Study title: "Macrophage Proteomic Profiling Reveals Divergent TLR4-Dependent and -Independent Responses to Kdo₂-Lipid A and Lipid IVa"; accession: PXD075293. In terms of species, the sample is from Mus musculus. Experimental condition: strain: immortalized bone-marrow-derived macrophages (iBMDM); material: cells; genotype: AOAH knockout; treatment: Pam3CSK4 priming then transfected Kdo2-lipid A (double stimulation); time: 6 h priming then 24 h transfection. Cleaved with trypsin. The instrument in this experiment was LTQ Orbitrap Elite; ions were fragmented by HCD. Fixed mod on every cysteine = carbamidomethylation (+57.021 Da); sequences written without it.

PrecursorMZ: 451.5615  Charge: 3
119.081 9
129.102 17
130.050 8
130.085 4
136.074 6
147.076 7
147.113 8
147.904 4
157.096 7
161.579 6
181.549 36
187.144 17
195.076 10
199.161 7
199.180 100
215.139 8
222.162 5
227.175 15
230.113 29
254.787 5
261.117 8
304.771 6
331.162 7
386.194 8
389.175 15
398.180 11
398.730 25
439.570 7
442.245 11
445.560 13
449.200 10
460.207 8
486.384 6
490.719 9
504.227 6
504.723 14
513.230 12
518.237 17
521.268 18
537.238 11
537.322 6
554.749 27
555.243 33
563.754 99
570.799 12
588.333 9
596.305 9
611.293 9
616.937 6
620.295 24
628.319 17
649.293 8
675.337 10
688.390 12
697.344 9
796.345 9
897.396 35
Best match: LITQTFNHHNQ
Confidence: 99%
Formula: C59H89N19O18 | Precursor mass error: -0.5 ppm | Share of listed intensity explained: 58% | Measured neutral mass: 1351.663 Da
Fragment matches:
* 147.08 = y1 +Q
* 261.12 = y2 +N
* 398.18 = y3 +H
* 796.35 = y6 +FNH
* 897.40 = y7 +T
* 449.20 = y7++
* 513.23 = y8++ +Q
* 563.75 = y9++ +T
* 620.30 = y10++ +I
* 227.18 = b2 +LI
* 130.05 = y1-NH3
* 504.23 = y8-H2O++
* 504.72 = y8-NH3++
* 554.75 = y9-H2O++
* 555.24 = y9-NH3++
* 611.29 = y10-H2O++
* 199.18 = a2
* 445.56 = p-H2O+++
* 187.14 = IT-CO internal
* 215.14 = IT internal
* 230.11 = TQ internal
* 331.16 = TQT internal